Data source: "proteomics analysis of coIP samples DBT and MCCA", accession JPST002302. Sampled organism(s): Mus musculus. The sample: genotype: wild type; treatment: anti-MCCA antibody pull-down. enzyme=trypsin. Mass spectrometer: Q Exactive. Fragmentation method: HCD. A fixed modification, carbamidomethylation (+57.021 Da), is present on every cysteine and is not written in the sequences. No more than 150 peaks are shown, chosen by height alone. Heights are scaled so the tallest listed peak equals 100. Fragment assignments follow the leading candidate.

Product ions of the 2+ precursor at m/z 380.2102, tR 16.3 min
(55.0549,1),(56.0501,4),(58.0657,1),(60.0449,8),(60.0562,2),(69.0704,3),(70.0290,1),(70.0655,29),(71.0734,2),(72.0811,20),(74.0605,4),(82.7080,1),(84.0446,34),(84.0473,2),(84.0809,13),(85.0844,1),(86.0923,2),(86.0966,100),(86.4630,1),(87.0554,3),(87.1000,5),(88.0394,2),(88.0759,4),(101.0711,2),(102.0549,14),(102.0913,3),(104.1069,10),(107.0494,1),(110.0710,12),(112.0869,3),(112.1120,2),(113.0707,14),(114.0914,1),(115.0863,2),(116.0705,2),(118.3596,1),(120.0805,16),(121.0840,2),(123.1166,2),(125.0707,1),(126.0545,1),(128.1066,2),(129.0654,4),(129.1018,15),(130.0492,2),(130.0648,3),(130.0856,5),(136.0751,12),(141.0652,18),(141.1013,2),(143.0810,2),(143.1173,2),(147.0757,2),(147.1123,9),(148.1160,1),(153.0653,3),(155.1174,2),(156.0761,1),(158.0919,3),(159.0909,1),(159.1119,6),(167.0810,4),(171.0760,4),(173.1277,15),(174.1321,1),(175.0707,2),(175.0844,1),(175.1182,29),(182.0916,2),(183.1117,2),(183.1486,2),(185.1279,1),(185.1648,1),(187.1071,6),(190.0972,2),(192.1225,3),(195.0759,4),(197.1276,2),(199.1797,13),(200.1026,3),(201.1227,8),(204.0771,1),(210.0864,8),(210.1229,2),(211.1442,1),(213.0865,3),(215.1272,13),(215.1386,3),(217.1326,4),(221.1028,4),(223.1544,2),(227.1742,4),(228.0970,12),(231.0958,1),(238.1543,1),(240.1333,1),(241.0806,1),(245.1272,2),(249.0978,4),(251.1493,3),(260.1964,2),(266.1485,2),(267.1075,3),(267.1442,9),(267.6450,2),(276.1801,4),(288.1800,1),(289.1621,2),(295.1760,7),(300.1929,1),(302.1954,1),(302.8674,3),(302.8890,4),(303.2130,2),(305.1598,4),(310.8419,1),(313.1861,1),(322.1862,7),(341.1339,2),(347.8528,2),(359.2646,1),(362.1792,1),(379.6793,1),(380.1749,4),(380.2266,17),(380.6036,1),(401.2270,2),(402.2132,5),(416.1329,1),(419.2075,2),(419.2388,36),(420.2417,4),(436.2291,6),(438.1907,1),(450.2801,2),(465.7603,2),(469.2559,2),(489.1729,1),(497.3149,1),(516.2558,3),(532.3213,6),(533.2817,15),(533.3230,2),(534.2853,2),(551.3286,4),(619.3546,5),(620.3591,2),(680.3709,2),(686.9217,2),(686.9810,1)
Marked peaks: 175.1182 [y1] | 322.1862 [y2] | 419.2388 [y3] | 532.3213 [y4] | 619.3546 [y5] | 84.0446 [b1] | 141.0652 [b2] | 228.0970 [b3] | 158.0919 [y1-NH3] | 305.1598 [y2-NH3] | 401.2270 [y3-H2O] | 402.2132 [y3-NH3] | 210.0864 [b3-H2O] | 56.0501 [a1] | 113.0707 [a2] | 200.1026 [a3] | 173.1277 [int. SL-CO] | 183.1117 [int. SL-H2O] | 183.1486 [int. LP-CO] | 201.1227 [int. SL] | 211.1442 [int. LP] | 217.1326 [int. PF-CO] | 245.1272 [int. PF] | 60.0449 [immonium S] | 70.0655 [immonium P] | 86.0966 [immonium L/I] | 112.0869 [immonium R-NH3] | 120.0805 [immonium F] | 87.1000 [immonium L/I+i] | 121.0840 [immonium F+i] | 174.1321 [int. SL-CO+i] | 420.2417 [y3+i] | 533.3230 [y4+i] | 620.3591 [y5+i]
Peptide call: (+26.02)-GGSLPFR
Estimated probability: 0.85
Modifications: an acetaldehyde adduct on the N-terminus; Cleavages seen: 6 of 6; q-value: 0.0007; Protein: Basement membrane-specific heparan sulfate proteoglycan core protein (Hspg2, Q05793); Order taken from the database: none